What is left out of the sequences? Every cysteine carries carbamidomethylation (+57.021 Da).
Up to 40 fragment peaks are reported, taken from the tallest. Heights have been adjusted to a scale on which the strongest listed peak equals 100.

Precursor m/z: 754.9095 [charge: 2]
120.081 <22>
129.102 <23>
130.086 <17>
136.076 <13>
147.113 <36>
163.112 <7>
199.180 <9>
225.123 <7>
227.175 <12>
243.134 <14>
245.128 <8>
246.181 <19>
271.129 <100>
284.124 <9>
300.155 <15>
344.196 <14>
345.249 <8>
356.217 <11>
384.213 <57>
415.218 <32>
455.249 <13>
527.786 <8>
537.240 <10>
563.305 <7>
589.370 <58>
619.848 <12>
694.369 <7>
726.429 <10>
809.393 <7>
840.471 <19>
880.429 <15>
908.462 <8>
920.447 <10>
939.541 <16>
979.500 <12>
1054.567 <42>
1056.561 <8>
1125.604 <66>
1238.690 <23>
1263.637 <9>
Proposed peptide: [Acetyl]-DILADVNHPFVVK (fairly high)
Modified residues: acetylation on the N-terminus | Calculated monoisotopic mass: 1507.8035 Da | Precursor error: +0.6 ppm | Matched intensity: 83% | Cleavages seen: 10 of 12 | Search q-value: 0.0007 | Protein match: Ribosomal protein S6 kinase alpha-1 (RPS6KA1, Q15418) | Position in protein: 114-126 | Species: Homo sapiens | Order not fixed by the main ion series: D1-I2, P9-F10
Marked peaks:
120.081: Imm-F
129.102: y1-H2O
130.086: y1-NH3
147.113: y1
199.180: internal-IL-CO
227.175: internal-IL
243.134: a2
245.128: internal-PF
246.181: y2
271.129: b2
300.155: internal-LAD
344.196: internal-PFV
345.249: y3
356.217: a3
384.213: b3
455.249: b4
527.786: y9++
563.305: y10++
589.370: y5
619.848: y11++
726.429: y6
840.471: y7
920.447: b8
939.541: y8
1054.567: y9
1125.604: y10
1238.690: y11
1263.637: b11

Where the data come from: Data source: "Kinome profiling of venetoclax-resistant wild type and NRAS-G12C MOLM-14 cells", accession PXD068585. Species sampled: Homo sapiens. Experimental condition: strain: MOLM-14; material: cells; genotype: NRAS G12C; extract: multiplexed kinase inhibitor bead enrichment. Digestion protease: trypsin. Instrument used: Q Exactive HF. Fragmentation used: HCD.